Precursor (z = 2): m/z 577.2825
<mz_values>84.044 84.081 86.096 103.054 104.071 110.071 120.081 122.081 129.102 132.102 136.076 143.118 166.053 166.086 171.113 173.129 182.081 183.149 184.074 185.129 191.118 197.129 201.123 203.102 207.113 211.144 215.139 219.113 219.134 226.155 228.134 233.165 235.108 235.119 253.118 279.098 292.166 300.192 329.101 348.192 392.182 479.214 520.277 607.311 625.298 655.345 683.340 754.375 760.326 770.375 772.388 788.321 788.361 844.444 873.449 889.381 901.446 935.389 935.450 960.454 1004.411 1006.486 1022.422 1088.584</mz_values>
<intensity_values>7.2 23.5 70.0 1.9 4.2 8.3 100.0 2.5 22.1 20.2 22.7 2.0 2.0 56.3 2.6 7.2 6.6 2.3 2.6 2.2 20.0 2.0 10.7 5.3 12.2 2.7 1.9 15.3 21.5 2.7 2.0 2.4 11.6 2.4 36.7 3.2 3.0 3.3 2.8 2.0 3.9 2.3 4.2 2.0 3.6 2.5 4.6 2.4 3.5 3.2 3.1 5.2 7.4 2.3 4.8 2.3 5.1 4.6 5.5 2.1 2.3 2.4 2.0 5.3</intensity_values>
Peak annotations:
84.081 immonium K-NH3
86.096 immonium L/I
120.081 immonium F
136.076 immonium Y
166.086 y1+
173.129 internal LS-CO
191.118 a2+
201.123 internal LS
219.113 b2+
235.108 y2-H2O+
253.118 y2+
279.098 internal DY
292.166 internal YK
348.192 y3-H2O+
392.182 internal DYL
479.214 internal DYLS
520.277 internal KDYL
625.298 b5+
754.375 y6-H2O+
772.388 y6+
788.361 b6+
873.449 a7+
901.446 b7+
935.450 y7+
1006.486 y8+
ID: FAYKDYLSF
Assignment confidence: 99%
Other contenders: nothing close
Modifications: none; Formula: C58H76N10O15; Calculated mass: 1152.5492 Da; Cleavages seen: 7 of 8; Organism: Homo sapiens; Neutral mass: 1152.550 Da

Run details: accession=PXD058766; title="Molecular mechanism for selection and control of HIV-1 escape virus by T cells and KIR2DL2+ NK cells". Species listed for the study: Homo sapiens and Human immunodeficiency virus 1. HLA class I-peptide complexes immunoprecipitated with W6/32 from infected cells, acid-eluted, RP-HPLC pre-fractionated into odd/even pools; nanoLC C18 60 min gradient, Q Exactive HF-X DDA, HCD. The sample: strain: CD4.221-C*12:02; material: B lymphoblastoid cells; treatment: HIV-1 NL4-3 PolV472A infection; genotype: virus Pol V472A mutant; time: 3 days post infection; extract: HLA class I peptides (W6/32 immunoprecipitation); fraction: even fraction pool. No protease step here; the peptides were measured undigested.